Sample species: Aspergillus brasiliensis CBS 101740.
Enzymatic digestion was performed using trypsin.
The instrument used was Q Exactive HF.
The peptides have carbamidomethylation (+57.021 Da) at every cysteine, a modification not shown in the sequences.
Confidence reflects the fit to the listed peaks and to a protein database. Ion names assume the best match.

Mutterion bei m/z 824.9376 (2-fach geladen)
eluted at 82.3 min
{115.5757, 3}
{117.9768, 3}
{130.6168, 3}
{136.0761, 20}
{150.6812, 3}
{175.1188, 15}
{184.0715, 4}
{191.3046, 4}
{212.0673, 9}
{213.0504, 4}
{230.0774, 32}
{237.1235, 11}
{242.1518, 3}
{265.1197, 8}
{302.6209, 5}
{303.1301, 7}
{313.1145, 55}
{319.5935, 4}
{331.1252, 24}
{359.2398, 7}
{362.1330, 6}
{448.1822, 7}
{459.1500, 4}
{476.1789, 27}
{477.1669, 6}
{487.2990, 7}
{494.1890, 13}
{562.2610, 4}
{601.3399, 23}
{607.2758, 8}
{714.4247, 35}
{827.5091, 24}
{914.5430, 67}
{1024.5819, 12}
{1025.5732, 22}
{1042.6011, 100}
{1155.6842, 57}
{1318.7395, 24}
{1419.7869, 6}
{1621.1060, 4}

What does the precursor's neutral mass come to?
1647.861 Da; that is (m/z − 1.00728) times 2.

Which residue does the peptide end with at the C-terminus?
R, that is, arginine.

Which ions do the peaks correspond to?
Imm-Y	136.08
y1	175.12
b2-18	212.07
b2-17	213.05
b2	230.08
int. TY-28	237.12
int. IQ	242.15
int. TY	265.12
a3	303.13
b3-18	313.11
b3	331.13
y3	359.24
b4-18	476.18
y4	487.30
b4	494.19
y5	601.34
b5	607.28
y6	714.42
y7	827.51
y8	914.54
y9-18	1024.58
y9-17	1025.57
y9	1042.60
y10	1155.68
y11	1318.74
y12	1419.79

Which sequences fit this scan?
NDTYIQSLLNQALR - confident